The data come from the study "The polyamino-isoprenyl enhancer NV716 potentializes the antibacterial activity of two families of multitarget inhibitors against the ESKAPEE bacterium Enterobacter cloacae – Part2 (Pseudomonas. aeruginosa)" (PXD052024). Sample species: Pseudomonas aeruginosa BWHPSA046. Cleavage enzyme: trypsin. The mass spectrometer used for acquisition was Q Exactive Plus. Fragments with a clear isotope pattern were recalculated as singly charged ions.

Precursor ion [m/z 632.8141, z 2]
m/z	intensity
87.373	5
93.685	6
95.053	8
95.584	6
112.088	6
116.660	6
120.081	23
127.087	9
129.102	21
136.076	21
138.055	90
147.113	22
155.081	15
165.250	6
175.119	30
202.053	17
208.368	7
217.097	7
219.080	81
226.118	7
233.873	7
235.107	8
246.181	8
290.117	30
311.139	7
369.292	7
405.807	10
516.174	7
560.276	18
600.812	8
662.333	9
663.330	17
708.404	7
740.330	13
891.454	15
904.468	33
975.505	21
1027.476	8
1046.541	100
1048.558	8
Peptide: AM[Oxidation]AAND[Carbamidomethyl]TTGLVK
Confidence in the match: unlikely, 35%
Neutral mass: 1263.614 Da
Peak annotations: 1046.541: y10; 219.080: b2; 904.468: y8; 290.117: b3; 147.113: y1; 129.102: y1-H2O; 975.505: y9; 155.081: b2-CH4SO; 600.812: parent-CH4SO++; 246.181: y2; 226.118: b3-CH4SO